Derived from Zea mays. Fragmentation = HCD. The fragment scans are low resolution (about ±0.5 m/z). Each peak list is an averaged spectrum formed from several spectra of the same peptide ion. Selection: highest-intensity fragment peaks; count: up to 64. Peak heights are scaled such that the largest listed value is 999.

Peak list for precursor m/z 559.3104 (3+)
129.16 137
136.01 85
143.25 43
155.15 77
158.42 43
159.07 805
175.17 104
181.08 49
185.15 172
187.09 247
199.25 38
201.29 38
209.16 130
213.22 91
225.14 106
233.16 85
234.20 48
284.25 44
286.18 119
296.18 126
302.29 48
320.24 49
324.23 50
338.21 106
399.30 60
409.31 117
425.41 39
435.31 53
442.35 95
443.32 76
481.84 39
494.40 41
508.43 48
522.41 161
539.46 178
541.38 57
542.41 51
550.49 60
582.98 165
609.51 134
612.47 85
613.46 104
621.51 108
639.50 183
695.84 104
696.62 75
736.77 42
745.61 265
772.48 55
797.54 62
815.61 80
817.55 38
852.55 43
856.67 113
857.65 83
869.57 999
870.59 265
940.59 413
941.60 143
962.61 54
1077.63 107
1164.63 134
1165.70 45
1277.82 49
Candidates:
1. SVVILSHAPYSSLFR, 0.99
PTMs: none | Chemical formula: C78H122N20O21 | Calculated mass: 1674.9093 Da | Order not shown by the fragments: S1-V2, L13-F14
Peak assignments:
136.01 imm. Y
159.07 a2
175.17 y1
187.09 b2
286.18 b3
399.30 b4
494.40 b5-H2O
522.41 y4
539.46 y9^2
582.98 y10^2
609.51 y5
612.47 b12-H2O^2
621.51 b12^2
639.50 y11^2
695.84 y12^2
745.61 y13^2
772.48 y6
852.55 y7-NH3
869.57 y7
870.59 y7 M+1
940.59 y8
941.60 y8 M+1
1077.63 y9
1164.63 y10
1165.70 y10 M+1
1277.82 y11